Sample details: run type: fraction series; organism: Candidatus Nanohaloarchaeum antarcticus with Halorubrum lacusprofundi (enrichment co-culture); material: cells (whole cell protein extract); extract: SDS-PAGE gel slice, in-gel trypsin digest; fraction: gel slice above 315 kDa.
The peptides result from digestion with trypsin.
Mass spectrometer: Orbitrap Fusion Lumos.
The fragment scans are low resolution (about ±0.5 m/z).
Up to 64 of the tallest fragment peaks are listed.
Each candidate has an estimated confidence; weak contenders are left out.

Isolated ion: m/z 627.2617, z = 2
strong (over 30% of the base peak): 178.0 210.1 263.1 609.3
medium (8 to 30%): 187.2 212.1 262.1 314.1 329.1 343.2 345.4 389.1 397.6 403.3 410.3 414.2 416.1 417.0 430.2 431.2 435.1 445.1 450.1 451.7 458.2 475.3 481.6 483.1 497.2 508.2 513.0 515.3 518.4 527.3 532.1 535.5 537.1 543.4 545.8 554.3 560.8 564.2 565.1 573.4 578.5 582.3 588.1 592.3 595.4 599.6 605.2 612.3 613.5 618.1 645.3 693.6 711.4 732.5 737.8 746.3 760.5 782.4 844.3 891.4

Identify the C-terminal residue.
Glutamate, symbol E.

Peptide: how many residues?
Residues: 11.

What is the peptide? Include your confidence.
TIQAEEGDFDE
Est. probability: 0.98

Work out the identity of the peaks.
{"a2": 187.2, "y2": 263.1, "b3": 343.2, "y3": 410.3, "b4": 414.2, "b5": 543.4, "y5": 582.3, "y6 or b7-H2O": 711.4, "b8": 844.3}

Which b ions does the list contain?
b3, b4, b5 and b8.